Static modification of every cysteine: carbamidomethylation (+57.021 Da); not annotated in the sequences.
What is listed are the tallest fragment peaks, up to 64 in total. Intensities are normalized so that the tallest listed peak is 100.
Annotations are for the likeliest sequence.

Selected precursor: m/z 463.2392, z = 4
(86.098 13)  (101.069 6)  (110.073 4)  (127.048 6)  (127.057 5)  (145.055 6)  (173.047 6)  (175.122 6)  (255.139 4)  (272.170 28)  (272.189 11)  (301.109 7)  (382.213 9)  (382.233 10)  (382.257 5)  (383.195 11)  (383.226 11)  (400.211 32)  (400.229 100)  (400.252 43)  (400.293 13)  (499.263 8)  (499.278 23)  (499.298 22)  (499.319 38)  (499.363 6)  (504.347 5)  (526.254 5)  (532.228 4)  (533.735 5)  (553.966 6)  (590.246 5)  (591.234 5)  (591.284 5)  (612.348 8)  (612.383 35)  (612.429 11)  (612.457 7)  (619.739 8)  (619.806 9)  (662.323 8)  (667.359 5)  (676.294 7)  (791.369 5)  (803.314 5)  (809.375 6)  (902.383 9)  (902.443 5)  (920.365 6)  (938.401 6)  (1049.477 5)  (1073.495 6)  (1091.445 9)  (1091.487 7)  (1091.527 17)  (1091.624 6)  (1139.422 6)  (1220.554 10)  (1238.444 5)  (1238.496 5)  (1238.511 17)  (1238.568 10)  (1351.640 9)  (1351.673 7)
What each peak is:
175.12 y(1) +R
272.17 y(2) +P
400.23 y(3) +Q
499.30 y(4) +V
612.38 y(5) +L
301.11 b(3) +GDQ
1091.49 b(10)
1238.51 b(11) +M(+15.99)
619.74 b(11)^2+
1351.64 b(12) +L
676.29 b(12)^2+
255.14 y(2)-NH3
382.21 y(3)-H2O
383.20 y(3)-NH3
1073.50 b(10)-H2O
86.10 immonium L/I
101.07 immonium Q
110.07 immonium H
Rank 1: GDQENVHPDVM(+15.99)LVQPR
Posterior probability: 90%
Molecular formula: C77H124N24O27S
Monoisotopic mass: 1848.8788 Da
Error: +26.4 ppm
Explained intensity: 41%
Cleavages seen: 7 of 15
Order not shown by the fragments: G1-Q3, E4-V10

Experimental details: Development of CHAMP, a method enriching protein N-terminal peptides by TrypN digestion followed by strong cation exchange chromatography without chemical derivatization. These runs are gradient SCX fractions of TrypN-digested HEK293T cell lysate peptides, each analysed by nanoLC-MS/MS to map where N-terminal and internal peptides elute. HEK293T lysate in PTS buffer, TrypN digestion, SDB StageTip desalting; SCX HPLC (BioIEX) KCl gradient at pH 2.6, 1-min fractions; C18 nanoLC-MS/MS on Orbitrap Fusion Lumos, HCD top10. Sample details: run type: fraction series; organism: Homo sapiens; strain: HEK293T; material: cells; extract: TrypN digest, SCX salt gradient fractionation; fraction: SCX fraction 27. Protease for the digest: trypsin. Note that the instrument was Orbitrap Fusion Lumos.